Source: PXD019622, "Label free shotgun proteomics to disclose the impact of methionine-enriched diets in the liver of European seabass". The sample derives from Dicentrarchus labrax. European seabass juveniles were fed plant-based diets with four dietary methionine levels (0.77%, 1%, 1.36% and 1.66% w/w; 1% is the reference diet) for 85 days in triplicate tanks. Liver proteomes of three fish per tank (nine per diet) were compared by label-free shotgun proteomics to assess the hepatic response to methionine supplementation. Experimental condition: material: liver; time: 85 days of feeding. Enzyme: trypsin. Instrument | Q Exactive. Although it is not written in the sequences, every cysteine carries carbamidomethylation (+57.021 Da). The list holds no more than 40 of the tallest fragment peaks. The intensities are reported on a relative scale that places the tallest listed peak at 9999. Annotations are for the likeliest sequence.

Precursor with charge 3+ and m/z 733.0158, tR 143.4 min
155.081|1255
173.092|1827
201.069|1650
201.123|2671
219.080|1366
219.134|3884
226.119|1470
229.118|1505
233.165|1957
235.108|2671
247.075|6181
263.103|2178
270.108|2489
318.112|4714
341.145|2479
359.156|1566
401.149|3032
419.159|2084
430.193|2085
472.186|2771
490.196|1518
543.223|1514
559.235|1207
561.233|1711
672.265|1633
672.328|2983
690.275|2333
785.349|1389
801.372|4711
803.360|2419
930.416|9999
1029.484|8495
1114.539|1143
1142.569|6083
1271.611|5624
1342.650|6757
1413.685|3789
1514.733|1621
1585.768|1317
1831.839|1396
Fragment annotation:
y2 +LS	219.134
b2 +MD	247.075
b3 +A	318.112
b4 +T	419.159
b5 +A	490.196
b6 +A	561.233
b7 +E	690.275
b8 +L	803.360
b17	1831.839
y2-H2O	201.123
b4-H2O	401.149
b5-H2O	472.186
b6-H2O	543.223
b7-H2O	672.265
b8-H2O	785.349
a2	219.080
DATA internal	359.156
Proposed sequence: MDATAAELVEERDTALDFLS (confidence 0.90)
PTMs: none | Formula: C93H149N23O36S | Error: -0.0 ppm | Intensity explained: 36% | From protein: Malate dehydrogenase (LOC127355049, A0A8C4GJ15) | Position in protein: 313-332 | Taxon: Dicentrarchus labrax | Precursor neutral mass: 2196.026 Da | Peptide ends: one end was not made by the enzyme